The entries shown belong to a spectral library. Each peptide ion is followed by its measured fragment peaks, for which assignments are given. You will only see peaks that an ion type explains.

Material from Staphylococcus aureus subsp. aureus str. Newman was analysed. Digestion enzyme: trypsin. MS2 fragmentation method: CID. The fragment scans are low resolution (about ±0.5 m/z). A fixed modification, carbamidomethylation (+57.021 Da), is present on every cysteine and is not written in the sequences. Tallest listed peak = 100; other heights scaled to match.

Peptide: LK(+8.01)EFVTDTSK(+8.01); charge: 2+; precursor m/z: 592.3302
m/z: 934.49, h: 100, annotation: y8
m/z: 805.38, h: 42, annotation: y7
m/z: 583.19, h: 37, annotation: p-H2O^2
m/z: 535.79, h: 26, annotation: y9^2
m/z: 559.32, h: 18, annotation: y5
m/z: 658.36, h: 15, annotation: y6
m/z: 841.50, h: 14, annotation: b7
m/z: 379.23, h: 12, annotation: b3
m/z: 935.54, h: 11, annotation: y8+i
m/z: 250.17, h: 10, annotation: b2
m/z: 343.23, h: 9, annotation: y3
m/z: 916.50, h: 7, annotation: y8-H2O
m/z: 625.50, h: 7, annotation: b5
m/z: 458.30, h: 5, annotation: y4
m/z: 526.21, h: 5, annotation: b4
m/z: 441.19, h: 3, annotation: y4-NH3
m/z: 806.55, h: 3, annotation: y7+i
m/z: 942.64, h: 3, annotation: b8
m/z: 361.24, h: 3, annotation: b3-H2O
m/z: 726.49, h: 3, annotation: b6
m/z: 842.47, h: 3, annotation: b7+i
m/z: 1029.63, h: 2, annotation: b9
m/z: 560.50, h: 2, annotation: y5+i
m/z: 626.51, h: 1, annotation: b5+i
Chance of being right: 0.99